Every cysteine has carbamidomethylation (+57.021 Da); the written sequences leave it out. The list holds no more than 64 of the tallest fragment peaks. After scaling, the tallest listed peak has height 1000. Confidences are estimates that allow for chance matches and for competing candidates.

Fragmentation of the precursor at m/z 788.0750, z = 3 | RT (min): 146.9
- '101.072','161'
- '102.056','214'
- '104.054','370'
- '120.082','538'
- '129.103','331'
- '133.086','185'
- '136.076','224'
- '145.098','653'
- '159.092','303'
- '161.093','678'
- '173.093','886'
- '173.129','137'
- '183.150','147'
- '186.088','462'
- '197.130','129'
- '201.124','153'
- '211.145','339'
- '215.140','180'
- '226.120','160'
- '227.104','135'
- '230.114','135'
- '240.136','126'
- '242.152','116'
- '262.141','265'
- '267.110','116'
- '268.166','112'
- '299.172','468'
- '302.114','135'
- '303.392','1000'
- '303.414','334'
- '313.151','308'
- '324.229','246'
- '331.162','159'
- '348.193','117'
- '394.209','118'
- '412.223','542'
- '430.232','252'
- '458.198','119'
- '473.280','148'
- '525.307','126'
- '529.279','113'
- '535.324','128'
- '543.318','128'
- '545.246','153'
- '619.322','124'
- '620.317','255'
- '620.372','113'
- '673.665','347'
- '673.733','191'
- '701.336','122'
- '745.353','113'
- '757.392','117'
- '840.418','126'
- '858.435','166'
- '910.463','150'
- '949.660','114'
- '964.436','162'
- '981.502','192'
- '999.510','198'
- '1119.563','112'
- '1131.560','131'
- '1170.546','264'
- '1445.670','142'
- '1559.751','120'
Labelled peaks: {"102.056": "Imm-E", "104.054": "Imm-M", "145.098": "a2", "159.092": "Imm-W", "161.093": "y2", "173.093": "b2", "186.088": "internal-GAG", "230.114": "b3", "242.152": "internal-IGA", "262.141": "y3", "299.172": "internal-IGAG", "313.151": "b4-H2O", "331.162": "b4", "412.223": "b5-H2O", "430.232": "b5", "525.307": "b6-H2O", "529.279": "internal-WDKV", "543.318": "b6", "910.463": "y18(2+)", "981.502": "b12-H2O", "999.510": "b12", "1119.563": "y10"}
Putative peptide: TAGTVIGAGAEAMLTDWDKVLTAA, 0.90
Formula: C103H168N26O35S | Calculated mass: 2361.1886 Da | Explained intensity: 45% | Backbone bonds with an ion: 9 of 23 | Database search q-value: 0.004 | From protein: ATPase family AAA domain-containing protein 3A homolog (bor, Q9VEX6) | Protein positions: 234-257 | Protein's organism: Drosophila melanogaster | Measured neutral mass: 2361.203 Da | Peptide ends: one end was not made by the enzyme | Residues whose order the peaks leave open: T1-A2, G7-A12, M13-L14, T15-L21

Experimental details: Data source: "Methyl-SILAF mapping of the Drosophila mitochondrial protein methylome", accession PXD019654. Sample species: Drosophila melanogaster. Digestion of the proteins employed trypsin. Fragmentation was done with HCD.